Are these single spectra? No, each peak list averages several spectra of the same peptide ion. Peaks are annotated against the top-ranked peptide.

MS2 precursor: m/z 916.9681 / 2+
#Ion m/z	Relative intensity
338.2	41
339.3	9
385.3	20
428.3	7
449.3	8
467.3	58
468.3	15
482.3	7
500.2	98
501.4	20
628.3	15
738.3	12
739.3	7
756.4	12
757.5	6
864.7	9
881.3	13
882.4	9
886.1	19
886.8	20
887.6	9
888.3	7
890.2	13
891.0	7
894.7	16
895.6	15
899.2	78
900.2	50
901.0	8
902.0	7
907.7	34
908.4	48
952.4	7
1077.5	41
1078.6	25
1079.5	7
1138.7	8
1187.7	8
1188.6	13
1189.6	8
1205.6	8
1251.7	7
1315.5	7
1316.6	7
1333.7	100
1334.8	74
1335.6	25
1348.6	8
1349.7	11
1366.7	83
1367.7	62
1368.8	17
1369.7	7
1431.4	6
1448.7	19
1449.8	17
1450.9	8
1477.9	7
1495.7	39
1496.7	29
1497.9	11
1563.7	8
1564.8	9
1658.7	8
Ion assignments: 1333.7 = y10, 500.2 = b4, 1366.7 = b11, 1334.8 = y10 M+1, 1367.7 = b11 M+1, 467.3 = y3, 338.2 = y2, 1077.5 = y8, 1495.7 = b12, 907.7 = precursor-H2O++, 1496.7 = b12 M+1, 1078.6 = y8 M+1, 385.3 = b3, 501.4 = b4 M+1, 1448.7 = y11, 1449.8 = y11 M+1, 628.3 = b5, 468.3 = y3 M+1, 1188.6 = y9-NH3, 881.3 = y6, 738.3 = b6-H2O, 756.4 = b6, 1349.7 = b11-NH3, 1564.8 = y12 M+1, 882.4 = y6 M+1, 1563.7 = y12, 1348.6 = b11-H2O, 1658.7 = b13, 1138.7 = b9, 449.3 = y3-H2O, 1205.6 = y9, 1187.7 = y9-H2O, 1189.6 = y9-NH3 M+1, 1251.7 = b10, 482.3 = b4-H2O, 1477.9 = b12-H2O, 952.4 = b8, 757.5 = b6 M+1
Candidates: {"LRDDKQPVWLDEYR": 0.99}
Modified residues: none
Cleavages seen: 11 of 13
From protein: NADH-quinone oxidoreductase subunit F (nuoF, P31979)
Species: Escherichia coli

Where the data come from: Source species: Escherichia coli. The spectra were recorded with CID fragmentation. Low-resolution MS/MS; allow 0.5 m/z on fragment masses.